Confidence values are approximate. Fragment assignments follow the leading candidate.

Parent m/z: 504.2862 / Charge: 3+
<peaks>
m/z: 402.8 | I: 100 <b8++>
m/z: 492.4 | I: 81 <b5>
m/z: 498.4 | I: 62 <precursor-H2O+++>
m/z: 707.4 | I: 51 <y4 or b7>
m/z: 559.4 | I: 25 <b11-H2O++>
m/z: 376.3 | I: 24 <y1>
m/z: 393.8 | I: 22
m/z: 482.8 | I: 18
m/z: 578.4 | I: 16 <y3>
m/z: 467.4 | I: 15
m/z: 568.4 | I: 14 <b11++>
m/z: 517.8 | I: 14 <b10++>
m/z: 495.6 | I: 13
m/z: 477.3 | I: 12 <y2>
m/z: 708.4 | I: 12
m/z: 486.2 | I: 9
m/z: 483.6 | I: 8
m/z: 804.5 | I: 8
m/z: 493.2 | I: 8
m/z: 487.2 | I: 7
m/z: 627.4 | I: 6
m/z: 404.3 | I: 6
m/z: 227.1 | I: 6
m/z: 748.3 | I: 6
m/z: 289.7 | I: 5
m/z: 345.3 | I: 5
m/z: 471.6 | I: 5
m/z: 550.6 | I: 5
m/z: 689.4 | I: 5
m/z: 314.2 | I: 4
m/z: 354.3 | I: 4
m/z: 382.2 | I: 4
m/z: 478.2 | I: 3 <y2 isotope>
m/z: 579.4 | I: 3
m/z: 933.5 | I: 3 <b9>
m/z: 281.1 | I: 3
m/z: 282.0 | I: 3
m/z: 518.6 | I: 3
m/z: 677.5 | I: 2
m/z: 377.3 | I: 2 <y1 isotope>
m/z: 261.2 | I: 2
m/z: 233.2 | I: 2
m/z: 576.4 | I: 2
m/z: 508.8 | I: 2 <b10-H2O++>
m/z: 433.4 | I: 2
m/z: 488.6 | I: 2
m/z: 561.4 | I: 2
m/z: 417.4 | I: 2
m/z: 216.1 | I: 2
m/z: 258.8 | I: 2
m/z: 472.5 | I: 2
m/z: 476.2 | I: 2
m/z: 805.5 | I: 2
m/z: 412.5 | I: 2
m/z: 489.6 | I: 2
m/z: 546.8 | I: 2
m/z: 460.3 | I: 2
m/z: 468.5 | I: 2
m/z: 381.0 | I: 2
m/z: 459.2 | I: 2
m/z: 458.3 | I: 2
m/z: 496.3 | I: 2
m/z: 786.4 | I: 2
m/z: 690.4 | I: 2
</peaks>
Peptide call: HAALVSQPETTK(+229.16) (firm, 99%)
Modifications: a TMT 6/10/11-plex tag on K12 | Molecular formula: C63[13C]4H112N17[15N]O21 | Monoisotopic mass: 1509.8354 Da | Share of listed intensity explained: 63% | Bonds covered: 5 of 11 | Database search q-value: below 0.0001 | From protein: Microtubule-associated protein 2 (MAP2, P11137) | Protein positions: 194-205 | Neutral mass: 1509.837 Da

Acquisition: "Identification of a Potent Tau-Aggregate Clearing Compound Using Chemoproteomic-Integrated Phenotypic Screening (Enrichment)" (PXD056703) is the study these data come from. Species of origin: Homo sapiens. Cleaved with trypsin. Acquisition details: instrument Orbitrap Fusion Lumos, fragmentation CID. MS2 resolution: low (0.5 m/z tolerance).